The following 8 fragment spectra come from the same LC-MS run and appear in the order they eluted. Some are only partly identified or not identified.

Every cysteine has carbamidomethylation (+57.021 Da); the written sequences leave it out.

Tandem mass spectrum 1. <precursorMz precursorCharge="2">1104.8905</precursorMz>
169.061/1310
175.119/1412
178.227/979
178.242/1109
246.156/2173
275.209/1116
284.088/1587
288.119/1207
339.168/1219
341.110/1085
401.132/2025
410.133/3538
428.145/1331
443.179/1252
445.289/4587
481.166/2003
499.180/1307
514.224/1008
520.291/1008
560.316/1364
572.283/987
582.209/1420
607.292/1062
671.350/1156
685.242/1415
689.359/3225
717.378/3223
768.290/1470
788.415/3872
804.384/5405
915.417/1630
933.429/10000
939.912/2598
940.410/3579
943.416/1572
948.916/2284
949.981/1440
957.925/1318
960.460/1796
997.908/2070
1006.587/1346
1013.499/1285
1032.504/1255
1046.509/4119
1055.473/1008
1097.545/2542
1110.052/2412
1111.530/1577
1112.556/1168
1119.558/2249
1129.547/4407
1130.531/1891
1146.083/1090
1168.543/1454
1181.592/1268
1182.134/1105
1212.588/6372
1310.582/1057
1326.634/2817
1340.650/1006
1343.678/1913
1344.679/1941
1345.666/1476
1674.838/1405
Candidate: ESS[+79.9663]DS[+79.9663]TNTT[+79.9663]IEDEDAKAR (very weak); ES[+79.9663]SDS[+79.9663]TNTT[+79.9663]IEDEDAKAR (very weak); ESS[+79.9663]DST[+79.9663]NTT[+79.9663]IEDEDAKAR (very weak); ESS[+79.9663]DSTNT[+79.9663]T[+79.9663]IEDEDAKAR (very weak)
Explained peaks, taking the likeliest candidate: y1 175.119; y2 246.156; b4-H3PO4 401.132; y4 445.289; y5 560.316; y6-H2O 671.350; y6 689.359; y7 804.384; y8-H2O 915.417; y8 933.429; y9 1046.509; y10-H3PO4 1129.547

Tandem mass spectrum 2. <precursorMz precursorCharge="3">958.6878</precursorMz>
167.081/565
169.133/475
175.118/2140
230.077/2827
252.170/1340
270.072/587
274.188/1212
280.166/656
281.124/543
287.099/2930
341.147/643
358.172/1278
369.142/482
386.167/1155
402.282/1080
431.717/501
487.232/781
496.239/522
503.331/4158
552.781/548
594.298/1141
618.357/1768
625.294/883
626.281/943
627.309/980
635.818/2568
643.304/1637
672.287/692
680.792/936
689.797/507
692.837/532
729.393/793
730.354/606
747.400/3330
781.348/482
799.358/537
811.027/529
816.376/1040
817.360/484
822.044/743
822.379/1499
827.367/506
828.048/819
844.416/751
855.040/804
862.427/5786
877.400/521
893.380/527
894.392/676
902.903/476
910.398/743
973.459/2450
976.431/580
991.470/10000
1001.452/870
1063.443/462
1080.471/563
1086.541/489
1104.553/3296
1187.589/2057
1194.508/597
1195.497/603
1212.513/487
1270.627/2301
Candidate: NDGVKESS[+79.9663]ES[+79.9663]T[+79.9663]NTT[+79.9663]IEDEDTKVR (very weak); NDGVKES[+79.9663]SES[+79.9663]T[+79.9663]NTT[+79.9663]IEDEDTKVR (very weak); NDGVKESSES[+79.9663]T[+79.9663]NT[+79.9663]T[+79.9663]IEDEDTKVR (very weak); NDGVKESS[+79.9663]ES[+79.9663]TNT[+79.9663]T[+79.9663]IEDEDTKVR (very weak)
Explained peaks, taking the likeliest candidate: y1 175.118; b2 230.077; y4 2+ 252.170; b3-NH3 270.072; y2 274.188; b3 287.099; a4 358.172; b4-NH3 369.142; b4 386.167; y3 402.282; y7 2+ 431.717; y8-H2O 2+ 487.232; y8 2+ 496.239; y4 503.331; y9 2+ 552.781; y10-H3PO4 2+ 594.298; y5 618.357; b6-H2O 625.294; b6-NH3 626.281; b6 643.304; y6-H2O 729.393; y6 747.400; b8-H3PO4 799.358; y7-H2O 844.416; y7 862.427; y8-H2O 973.459; y8 991.470; y9-H2O 1086.541; y9 1104.553; y10-H3PO4 1187.589

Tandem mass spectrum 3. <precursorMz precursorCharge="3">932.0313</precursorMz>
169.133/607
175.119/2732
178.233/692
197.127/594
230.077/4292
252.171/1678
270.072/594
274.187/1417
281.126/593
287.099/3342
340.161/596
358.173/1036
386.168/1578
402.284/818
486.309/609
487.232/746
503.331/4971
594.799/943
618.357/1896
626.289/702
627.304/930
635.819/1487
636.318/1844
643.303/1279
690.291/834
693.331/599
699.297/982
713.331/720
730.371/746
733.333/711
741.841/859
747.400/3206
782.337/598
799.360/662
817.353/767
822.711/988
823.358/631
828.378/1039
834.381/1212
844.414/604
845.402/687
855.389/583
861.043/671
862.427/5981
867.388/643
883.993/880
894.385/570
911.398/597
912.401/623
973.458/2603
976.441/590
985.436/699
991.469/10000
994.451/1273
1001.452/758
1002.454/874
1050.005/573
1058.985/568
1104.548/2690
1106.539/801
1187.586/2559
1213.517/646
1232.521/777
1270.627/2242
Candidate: NDGVKESS[+79.9663]ES[+79.9663]TNTT[+79.9663]IEDEDTKVR (very weak); NDGVKES[+79.9663]SES[+79.9663]TNTT[+79.9663]IEDEDTKVR (very weak); NDGVKESSES[+79.9663]T[+79.9663]NTT[+79.9663]IEDEDTKVR (very weak); NDGVKESS[+79.9663]EST[+79.9663]NTT[+79.9663]IEDEDTKVR (very weak)
Explained peaks, taking the likeliest candidate: y1 175.119; b2 230.077; y4 2+ 252.171; b3-NH3 270.072; y2 274.187; b3 287.099; a4 358.173; b4 386.168; y3 402.284; y4-NH3 486.309; y8-H2O 2+ 487.232; y4 503.331; y5 618.357; b6 643.303; y6-NH3 730.371; y6 747.400; b8-H3PO4 799.360; y7-H2O 844.414; y7-NH3 845.402; y7 862.427; y8-H2O 973.458; y8 991.469; y9 1104.548; y10-H3PO4 1187.586

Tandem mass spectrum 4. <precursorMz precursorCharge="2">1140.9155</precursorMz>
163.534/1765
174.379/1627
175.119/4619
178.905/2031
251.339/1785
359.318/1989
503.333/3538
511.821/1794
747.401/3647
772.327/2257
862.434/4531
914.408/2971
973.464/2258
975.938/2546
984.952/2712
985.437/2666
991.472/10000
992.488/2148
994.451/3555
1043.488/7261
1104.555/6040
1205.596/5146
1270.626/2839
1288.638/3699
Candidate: ES[+79.9663]SES[+79.9663]TNT[+79.9663]TIEDEDTKVR (very weak); ESS[+79.9663]ES[+79.9663]TNT[+79.9663]TIEDEDTKVR (very weak); ES[+79.9663]S[+79.9663]ESTNT[+79.9663]TIEDEDTKVR (very weak); ES[+79.9663]S[+79.9663]ES[+79.9663]TNTTIEDEDTKVR (very weak)
Explained peaks, taking the likeliest candidate: y1 175.119; y4 503.333; y6 747.401; y7 862.434; y8-H2O 973.464; y8 991.472; y9 1104.555; y10 1205.596; y11-H3PO4 1288.638

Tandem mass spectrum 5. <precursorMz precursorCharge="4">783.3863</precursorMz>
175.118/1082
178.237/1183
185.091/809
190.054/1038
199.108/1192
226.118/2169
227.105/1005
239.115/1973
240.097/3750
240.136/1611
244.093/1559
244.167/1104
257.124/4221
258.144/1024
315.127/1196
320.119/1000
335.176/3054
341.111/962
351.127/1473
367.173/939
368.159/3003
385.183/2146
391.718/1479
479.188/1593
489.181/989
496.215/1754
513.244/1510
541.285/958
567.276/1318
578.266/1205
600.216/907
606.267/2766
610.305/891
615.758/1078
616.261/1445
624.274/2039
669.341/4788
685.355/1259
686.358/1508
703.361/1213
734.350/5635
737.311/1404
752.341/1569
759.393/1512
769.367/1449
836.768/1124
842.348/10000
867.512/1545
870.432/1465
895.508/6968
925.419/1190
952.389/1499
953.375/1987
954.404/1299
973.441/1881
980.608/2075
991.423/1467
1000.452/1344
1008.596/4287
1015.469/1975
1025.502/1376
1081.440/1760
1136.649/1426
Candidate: RQQQQLLIQQQQQQQQQQPQQNHMS isolated at M+1 (weak); QQQQQQQQQQQQQQQHSAVLAVSPSQN (very weak)
Explained peaks, taking the likeliest candidate: b5 2+ 335.176; int(QQQ) 385.183; b6 2+ 391.718; int(QQQQ) 513.244; b4 541.285; y5 616.261; b5 669.341; a7 867.512; b7 895.508; y8-NH3 952.389; b8 1008.596; b9 1136.649

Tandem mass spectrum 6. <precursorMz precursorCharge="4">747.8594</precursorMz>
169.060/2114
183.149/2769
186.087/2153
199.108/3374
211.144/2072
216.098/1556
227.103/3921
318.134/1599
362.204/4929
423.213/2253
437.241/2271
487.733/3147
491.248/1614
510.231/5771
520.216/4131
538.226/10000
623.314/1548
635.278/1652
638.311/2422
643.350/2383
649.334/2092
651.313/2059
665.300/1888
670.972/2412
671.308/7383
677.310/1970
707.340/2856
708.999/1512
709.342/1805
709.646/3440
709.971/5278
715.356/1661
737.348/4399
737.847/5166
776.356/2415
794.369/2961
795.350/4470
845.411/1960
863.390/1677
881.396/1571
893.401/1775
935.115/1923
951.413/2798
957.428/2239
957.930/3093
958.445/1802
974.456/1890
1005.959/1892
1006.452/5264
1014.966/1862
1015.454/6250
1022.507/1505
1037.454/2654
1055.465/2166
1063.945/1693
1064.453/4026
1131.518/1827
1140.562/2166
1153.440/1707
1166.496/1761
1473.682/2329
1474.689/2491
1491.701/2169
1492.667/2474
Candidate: PIGDIPRIPESSHPPLESSSSS[+79.9663]FESQK (moderate); PIGDIPRIPESSHPPLESSSS[+79.9663]SFESQK (very weak)
Explained peaks, taking the likeliest candidate: a2 183.149; b2 211.144; y3 362.204; int(PPLE) 437.241; y4 491.248; int(PESSH) 538.226; int(PESSHP) 635.278; y5 638.311; y6-H3PO4 707.340; y19 3+ 709.646; y7-H3PO4 794.369; y14 2+ 795.350; y8-H3PO4 881.396; y19-H3PO4 2+ 1014.966; y10-H3PO4 1055.465; y19 2+ 1063.945; y19 2+ 13C 1064.453; y10 1153.440; y14-H3PO4 1491.701

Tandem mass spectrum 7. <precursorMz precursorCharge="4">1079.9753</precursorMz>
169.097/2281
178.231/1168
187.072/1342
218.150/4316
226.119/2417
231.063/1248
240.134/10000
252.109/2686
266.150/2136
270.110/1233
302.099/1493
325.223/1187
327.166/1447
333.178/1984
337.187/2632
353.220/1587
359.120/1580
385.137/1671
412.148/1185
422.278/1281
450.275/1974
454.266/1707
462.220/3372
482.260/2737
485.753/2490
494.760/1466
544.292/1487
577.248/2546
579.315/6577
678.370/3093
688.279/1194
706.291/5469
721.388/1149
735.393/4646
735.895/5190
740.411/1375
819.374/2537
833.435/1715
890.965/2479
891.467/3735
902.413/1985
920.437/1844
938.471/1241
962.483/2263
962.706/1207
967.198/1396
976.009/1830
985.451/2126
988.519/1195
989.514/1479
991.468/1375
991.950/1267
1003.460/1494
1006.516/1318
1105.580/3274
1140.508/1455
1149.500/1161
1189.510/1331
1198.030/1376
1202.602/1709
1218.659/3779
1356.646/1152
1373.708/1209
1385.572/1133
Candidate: no reliable match

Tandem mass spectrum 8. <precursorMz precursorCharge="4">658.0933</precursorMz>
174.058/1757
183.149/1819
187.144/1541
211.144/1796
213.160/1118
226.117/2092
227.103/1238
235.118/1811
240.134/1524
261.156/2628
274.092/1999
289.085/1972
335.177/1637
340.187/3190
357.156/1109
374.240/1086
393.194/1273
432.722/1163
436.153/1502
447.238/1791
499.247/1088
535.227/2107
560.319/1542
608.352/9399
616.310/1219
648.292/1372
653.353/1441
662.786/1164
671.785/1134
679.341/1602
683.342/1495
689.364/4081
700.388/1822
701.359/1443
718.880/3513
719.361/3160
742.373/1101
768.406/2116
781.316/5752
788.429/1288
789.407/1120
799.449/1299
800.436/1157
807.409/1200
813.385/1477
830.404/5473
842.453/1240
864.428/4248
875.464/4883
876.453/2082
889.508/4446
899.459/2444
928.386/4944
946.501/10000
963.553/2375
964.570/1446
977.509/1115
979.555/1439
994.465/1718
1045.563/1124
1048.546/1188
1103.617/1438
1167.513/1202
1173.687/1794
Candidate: QGSFTIDKPSS[+79.9663]NIPIELIPHINK isolated at M+1 (very weak); QGSFTIDKPS[+79.9663]SNIPIELIPHINK isolated at M+1 (very weak); QGSFT[+79.9663]IDKPSSNIPIELIPHINK isolated at M+1 (very weak); QGS[+79.9663]FTIDKPSSNIPIELIPHINK isolated at M+1 (very weak)
Explained peaks, taking the likeliest candidate: y2 261.156; y3 374.240; y5 608.352; b6-H2O 616.310; b12-H2O 2+ 662.786; b12 2+ 671.785; b13-H3PO4 2+ 679.341; y15 2+ 876.453; y8 963.553; y18-H2O 2+ 1045.563; y10 1173.687

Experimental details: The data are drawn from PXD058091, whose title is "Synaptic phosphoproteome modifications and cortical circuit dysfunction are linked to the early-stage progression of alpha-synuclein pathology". Taxonomy: Mus musculus. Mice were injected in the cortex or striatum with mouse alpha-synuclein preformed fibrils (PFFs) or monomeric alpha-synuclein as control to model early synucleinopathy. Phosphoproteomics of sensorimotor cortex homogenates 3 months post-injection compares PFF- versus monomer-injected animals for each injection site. Experimental condition: strain: C57; material: sensorimotor cortex homogenate; treatment: monomeric alpha-synuclein (control); time: 3 months post-injection; extract: phosphopeptide enrichment (PolyMAC). Protein cleavage by trypsin. Acquired on Orbitrap Fusion Lumos with HCD.